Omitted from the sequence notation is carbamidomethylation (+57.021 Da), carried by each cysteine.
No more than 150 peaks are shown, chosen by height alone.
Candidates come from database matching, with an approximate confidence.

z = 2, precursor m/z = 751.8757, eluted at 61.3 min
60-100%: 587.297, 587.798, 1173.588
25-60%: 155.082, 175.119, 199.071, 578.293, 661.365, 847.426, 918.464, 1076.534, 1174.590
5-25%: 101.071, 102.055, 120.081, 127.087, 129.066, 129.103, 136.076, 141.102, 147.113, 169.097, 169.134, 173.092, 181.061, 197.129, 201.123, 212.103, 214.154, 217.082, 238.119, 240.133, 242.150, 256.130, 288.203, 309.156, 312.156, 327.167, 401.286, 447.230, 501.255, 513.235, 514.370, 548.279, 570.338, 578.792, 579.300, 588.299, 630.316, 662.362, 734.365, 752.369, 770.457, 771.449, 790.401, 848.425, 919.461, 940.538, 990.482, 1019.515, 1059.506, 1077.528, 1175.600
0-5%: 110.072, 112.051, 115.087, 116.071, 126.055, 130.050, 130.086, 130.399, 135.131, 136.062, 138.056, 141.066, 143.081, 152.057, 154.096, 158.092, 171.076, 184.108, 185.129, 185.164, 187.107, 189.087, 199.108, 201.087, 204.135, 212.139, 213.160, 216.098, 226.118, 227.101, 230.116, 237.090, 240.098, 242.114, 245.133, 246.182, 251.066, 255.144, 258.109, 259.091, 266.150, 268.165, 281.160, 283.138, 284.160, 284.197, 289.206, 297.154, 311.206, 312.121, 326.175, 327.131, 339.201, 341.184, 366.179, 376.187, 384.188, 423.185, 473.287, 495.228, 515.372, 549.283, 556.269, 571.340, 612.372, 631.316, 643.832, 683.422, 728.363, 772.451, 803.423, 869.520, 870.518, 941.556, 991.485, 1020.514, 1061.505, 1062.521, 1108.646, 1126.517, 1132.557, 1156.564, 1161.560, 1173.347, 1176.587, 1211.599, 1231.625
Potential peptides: {"ESIPGTAGELTSNAR": "high, 99%"}
Modified residues: none
Theoretical neutral mass: 1501.7372 Da
Backbone bonds with an ion: 11 of 14
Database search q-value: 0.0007
Protein match: Uncharacterized protein (D9Q98_006166, A0A9D4Z0M0)
Residues: 14-28
Organism: Chlorella vulgaris
Order taken from the database: E1-S2, S12-A14
Identified fragments:
- y1, 175.119
- y4, 447.230
- y5, 548.279
- y6, 661.365
- y7, 790.401
- y8, 847.426
- y9, 918.464
- y10, 1019.515
- y11, 1076.534
- y12, 1173.588
- y12^2+, 587.297
- y13^2+, 643.832
- b2, 217.082
- y1-NH3, 158.092
- y10-H2O^2+, 501.255
- y11-NH3, 1059.506
- y12-NH3, 1156.564
- y12-H2O^2+, 578.293
- b2-H2O, 199.071
- b3-H2O, 312.156
- a1, 102.055
- a2, 189.087
- AG-CO internal, 101.071
- PG-CO internal, 127.087
- AG internal, 129.066
- PG internal, 155.082
- TA internal, 173.092
- SI internal, 201.123
- GTA-H2O internal, 212.103
- GTA internal, 230.116
- PGT-H2O internal, 238.119
- AGE-H2O internal, 240.098
- PGT internal, 256.130
- AGE internal, 258.109
- IPG internal, 268.165
- PGTA internal, 327.167
- PGTAG internal, 384.188
- y5 M+1, 549.283
- y12-H2O^2+ M+1, 578.792
- y12^2+ M+1, 587.798
- y12^2+ M+2, 588.299
- y6 M+1, 662.362
- y8 M+1, 848.425
- y9 M+1, 919.461
- y10 M+1, 1020.514
- y11 M+1, 1077.528
- y12 M+1, 1174.590
- y12 M+2, 1175.600

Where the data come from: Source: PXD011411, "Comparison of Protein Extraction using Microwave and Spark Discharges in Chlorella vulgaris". The sample material stems from Chlorella vulgaris. Pellets bead-homogenised in TRIS/NaCl/TCEP buffer with CHAPS rinse; acetone precipitation, TCEP reduction, iodoacetamide alkylation, trypsin digestion, C18 stage-tip desalting; nano-LC reversed-phase C18 245 min gradient on Q Exactive, DDA Top10 HCD, label-free. Conditions of this sample: material: whole cells; treatment: spark discharge; extract: pellet; time: directly processed. Proteins were proteolysed with trypsin. Fragmentation: HCD; instrument: Q Exactive.